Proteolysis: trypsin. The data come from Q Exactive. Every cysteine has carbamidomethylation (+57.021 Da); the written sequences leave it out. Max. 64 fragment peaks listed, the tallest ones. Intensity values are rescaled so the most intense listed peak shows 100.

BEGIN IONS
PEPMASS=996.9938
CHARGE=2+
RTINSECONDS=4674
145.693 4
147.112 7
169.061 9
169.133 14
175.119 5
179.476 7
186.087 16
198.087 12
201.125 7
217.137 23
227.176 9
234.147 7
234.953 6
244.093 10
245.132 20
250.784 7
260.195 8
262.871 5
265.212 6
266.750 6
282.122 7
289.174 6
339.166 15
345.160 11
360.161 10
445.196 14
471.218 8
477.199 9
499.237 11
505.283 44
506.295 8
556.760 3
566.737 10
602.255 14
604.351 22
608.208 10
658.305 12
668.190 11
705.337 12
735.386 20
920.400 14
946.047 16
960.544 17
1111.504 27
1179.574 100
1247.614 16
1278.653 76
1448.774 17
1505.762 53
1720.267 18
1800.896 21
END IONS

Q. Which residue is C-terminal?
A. Residue: lysine (K).

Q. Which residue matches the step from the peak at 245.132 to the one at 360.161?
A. The interval measures 115.029 and matches aspartate (D), residue mass 115.027.

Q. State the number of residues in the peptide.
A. The peptide is 18 residues long.

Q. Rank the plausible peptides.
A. IMDQGGLVSDEIMVNMIK - confident, 99%

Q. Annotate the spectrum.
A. 147.112 (y1) | 186.087 (int. QG) | 217.137 (a2) | 244.093 (int. DQ) | 245.132 (b2) | 260.195 (y2) | 345.160 (int. MVN) | 360.161 (b3) | 445.196 (int. SDEI) | 505.283 (y4) | 602.255 (b6) | 604.351 (y5) | 735.386 (y6) | 1179.574 (y10) | 1278.653 (y11) | 1448.774 (y13) | 1505.762 (y14)

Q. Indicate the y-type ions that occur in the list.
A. y1, y2, y4, y5, y6, y10, y11, y13 and y14.

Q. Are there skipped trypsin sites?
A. There are none.